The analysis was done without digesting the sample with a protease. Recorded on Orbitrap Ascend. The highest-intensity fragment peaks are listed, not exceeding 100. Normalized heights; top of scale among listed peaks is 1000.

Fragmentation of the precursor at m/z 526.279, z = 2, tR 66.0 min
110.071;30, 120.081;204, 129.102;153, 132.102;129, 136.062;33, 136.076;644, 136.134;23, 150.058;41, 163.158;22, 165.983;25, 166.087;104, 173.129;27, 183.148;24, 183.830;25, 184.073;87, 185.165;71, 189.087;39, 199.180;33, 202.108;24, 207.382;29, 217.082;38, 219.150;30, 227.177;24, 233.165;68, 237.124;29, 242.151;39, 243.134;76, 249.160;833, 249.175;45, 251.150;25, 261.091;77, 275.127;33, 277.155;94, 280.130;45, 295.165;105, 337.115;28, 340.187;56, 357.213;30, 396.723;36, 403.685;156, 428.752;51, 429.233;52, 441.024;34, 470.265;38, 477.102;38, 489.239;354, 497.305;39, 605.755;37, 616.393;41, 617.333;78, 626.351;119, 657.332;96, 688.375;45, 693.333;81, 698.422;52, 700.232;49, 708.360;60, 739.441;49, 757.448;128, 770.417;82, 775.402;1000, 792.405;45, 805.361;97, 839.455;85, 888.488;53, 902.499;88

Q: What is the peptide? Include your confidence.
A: YISAKPLEM [99%]

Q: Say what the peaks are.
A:
  775.402 y7
  249.160 a2
  136.076 imm. Y
  489.239 y4
  277.155 b2
  902.499 b8
  617.333 y5
  261.091 y2-H2O
  243.134 internal LE
  340.187 internal PLE
  888.488 y8
  688.375 y6
  150.058 y1

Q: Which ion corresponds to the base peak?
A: m/z 775.402 = y7; the last 7 residues (SAKPLEM), charge 1+.

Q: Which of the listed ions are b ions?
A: b2 and b8.

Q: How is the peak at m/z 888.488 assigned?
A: Ion: y8. m/z: 888.488. Corresponds to the last 8 residues (ISAKPLEM), charge 1+.

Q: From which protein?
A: StAR-related lipid transfer protein 7, mitochondrial (STARD7, Q9NQZ5), residues 335 to 343.